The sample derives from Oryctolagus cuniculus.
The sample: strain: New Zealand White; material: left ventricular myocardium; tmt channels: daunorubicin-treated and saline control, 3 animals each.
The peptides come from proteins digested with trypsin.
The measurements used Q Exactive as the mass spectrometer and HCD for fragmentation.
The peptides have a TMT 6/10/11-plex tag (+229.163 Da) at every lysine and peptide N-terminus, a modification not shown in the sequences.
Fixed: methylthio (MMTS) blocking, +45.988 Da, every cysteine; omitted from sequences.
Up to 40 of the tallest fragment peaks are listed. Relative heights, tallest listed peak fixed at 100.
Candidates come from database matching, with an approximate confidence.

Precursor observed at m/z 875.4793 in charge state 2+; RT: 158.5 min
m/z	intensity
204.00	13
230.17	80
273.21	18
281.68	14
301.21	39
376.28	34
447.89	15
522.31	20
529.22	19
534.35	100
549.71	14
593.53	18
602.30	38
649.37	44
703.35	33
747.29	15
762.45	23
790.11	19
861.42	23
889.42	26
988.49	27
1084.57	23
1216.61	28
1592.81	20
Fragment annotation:
y1 +K: 376.28
y3 +GT: 534.35
y4 +N[+0.9840]: 649.37
y5 +L: 762.45
b1 +A: 301.21
b4 +EGD: 602.30
b5 +T: 703.35
b6 +W: 889.42
b7 +V: 988.49
b9 +LN[+0.9840]: 1216.61
a1: 273.21
a6: 861.42
cleaved tag: 230.17
Best candidate: AEGDTWVLN[+0.9840]GTK
Match confidence: 0.99
Modified residues: deamidation on N9; Cleavages seen: 8 of 11; Protein match: Short-chain specific acyl-CoA dehydrogenase, mitochondrial (ACADS, A0A5F9C8K0); Position in protein: 371-382; Organism: Oryctolagus cuniculus